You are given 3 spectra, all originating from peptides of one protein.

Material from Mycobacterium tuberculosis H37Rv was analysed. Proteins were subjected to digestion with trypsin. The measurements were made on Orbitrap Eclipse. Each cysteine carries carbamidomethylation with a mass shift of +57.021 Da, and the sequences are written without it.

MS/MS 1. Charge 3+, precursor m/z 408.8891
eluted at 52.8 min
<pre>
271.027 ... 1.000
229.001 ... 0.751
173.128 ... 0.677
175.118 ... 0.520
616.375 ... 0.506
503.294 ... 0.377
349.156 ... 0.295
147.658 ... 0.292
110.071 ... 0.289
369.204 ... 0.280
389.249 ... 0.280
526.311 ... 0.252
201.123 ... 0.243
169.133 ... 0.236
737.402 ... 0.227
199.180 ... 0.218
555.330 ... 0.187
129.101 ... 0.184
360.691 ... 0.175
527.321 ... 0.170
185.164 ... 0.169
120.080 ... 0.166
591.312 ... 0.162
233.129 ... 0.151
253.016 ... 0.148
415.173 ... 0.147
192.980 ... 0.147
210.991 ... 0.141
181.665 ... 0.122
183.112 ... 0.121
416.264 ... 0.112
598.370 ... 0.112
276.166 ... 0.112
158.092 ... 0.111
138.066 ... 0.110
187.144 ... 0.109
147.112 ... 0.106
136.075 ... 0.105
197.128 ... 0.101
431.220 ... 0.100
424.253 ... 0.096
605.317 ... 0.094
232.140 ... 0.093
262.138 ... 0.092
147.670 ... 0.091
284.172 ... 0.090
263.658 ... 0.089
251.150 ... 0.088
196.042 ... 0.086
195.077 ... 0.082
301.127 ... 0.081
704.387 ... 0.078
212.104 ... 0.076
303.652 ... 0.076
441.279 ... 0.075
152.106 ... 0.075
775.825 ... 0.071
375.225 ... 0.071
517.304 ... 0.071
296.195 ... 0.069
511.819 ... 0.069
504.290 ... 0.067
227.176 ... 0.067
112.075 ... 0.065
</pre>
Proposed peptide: M(+15.99)LLNPNHLTR
Certainty: 99%
Peak assignments: y1 (175.118); imm(H) (110.071); y6(2+) (369.204); y3 (389.249); y4 (526.311); y6 (737.402); y6-NH3(2+) (360.691); a2 (233.129); y2 (276.166); y1-NH3 (158.092); b2-CH4SO (197.128); b4-CH4SO (424.253); y4(2+) (263.658)

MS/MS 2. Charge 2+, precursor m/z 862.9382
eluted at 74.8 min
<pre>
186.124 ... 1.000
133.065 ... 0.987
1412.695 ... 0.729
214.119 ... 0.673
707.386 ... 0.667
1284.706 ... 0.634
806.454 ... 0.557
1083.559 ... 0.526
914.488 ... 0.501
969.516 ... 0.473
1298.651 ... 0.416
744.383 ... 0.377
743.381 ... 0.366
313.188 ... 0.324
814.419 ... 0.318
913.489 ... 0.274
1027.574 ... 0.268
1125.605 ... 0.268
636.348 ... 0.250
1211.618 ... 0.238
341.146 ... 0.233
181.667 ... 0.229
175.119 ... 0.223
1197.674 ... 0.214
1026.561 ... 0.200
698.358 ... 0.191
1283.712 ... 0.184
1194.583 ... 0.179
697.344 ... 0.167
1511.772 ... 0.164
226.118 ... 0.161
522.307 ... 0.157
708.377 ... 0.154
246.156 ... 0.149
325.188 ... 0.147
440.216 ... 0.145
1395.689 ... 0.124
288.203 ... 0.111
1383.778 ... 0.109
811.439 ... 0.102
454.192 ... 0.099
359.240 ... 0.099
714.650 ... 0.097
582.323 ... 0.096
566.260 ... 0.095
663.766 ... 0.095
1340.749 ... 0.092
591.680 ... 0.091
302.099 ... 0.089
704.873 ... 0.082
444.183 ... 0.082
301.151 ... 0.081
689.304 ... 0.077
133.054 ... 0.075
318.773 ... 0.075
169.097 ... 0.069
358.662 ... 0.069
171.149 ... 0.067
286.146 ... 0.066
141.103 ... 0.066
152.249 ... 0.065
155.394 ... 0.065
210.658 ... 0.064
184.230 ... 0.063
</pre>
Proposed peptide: NVVNSQNYVANYALR
Certainty: 99%
Peak assignments: a2 (186.124); y12 (1412.695); b2 (214.119); y6 (707.386); y7 (806.454); y9 (1083.559); y8 (969.516); y11 (1298.651); b3 (313.188); y5 (636.348); y10 (1211.618); y1 (175.119); y10-NH3 (1194.583); y13 (1511.772); y4 (522.307); y2 (288.203); y3 (359.240); internal-NSQN (444.183); internal-VNS (301.151)
Likely co-fragmented peptide: DPQVSGLIVAPGNAGTAR, 2+, precursor 861.96. Ions: y2 (246.156); b3 (341.146); b4 (440.216); y8 (743.381); y9 (814.419); y10 (913.489); y14 (1283.712)

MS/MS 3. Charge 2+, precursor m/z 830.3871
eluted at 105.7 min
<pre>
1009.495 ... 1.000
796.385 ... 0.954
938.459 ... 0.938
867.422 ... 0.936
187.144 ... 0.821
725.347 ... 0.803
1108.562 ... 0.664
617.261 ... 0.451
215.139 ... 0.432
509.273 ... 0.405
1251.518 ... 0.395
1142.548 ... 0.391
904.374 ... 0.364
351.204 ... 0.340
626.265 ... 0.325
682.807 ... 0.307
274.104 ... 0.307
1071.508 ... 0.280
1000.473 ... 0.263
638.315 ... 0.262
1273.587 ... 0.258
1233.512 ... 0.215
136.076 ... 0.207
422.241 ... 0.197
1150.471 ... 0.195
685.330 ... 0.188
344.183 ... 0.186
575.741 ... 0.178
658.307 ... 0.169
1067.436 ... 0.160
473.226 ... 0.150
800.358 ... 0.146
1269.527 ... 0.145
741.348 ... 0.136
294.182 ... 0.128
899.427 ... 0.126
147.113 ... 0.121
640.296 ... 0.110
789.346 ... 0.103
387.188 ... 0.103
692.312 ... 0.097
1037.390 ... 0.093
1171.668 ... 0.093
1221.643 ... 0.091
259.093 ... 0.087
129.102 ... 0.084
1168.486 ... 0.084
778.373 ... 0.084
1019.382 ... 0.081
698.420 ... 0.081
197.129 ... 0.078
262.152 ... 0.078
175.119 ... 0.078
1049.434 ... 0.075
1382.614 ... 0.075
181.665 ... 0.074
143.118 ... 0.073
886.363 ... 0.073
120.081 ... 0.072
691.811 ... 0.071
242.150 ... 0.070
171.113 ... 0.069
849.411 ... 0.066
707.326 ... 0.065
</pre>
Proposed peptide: SGEIMAATVDFFESR
Certainty: 99%
Peak assignments: y10 (1142.548); b3 (274.104); y9 (1071.508); y8 (1000.473); y11 (1273.587); y5 (685.330); y6 (800.358); y7 (899.427); b4 (387.188); y2 (262.152); y1 (175.119); imm(F) (120.081)
Likely co-fragmented peptide: TLEEGGAMDYTTIVAAAASESAGFK, 3+, precursor 830.73. Ions: y1 (147.113); b2 (215.139); y2 (294.182); b3 (344.183); y3 (351.204); y4 (422.241); b4 (473.226); y5 (509.273); y6 (638.315); b7 (658.307); y7 (725.347); b8 (789.346); y8 (796.385); y9 (867.422); b9 (904.374); y10 (938.459); y11 (1009.495); b10 (1067.436); y12 (1108.562); b11 (1168.486); y13 (1221.643); b12 (1269.527); b13 (1382.614)

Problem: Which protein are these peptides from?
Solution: Probable acyl-CoA dehydrogenase FadE4 (fadE4, P96414).

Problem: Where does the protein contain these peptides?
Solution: MLLNPNHLTR (1-10), SGEIMAATVDFFESR (17-31), NVVNSQNYVANYALR (207-221).

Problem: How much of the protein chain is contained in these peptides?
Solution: 40 of 568 residues; coverage 7%.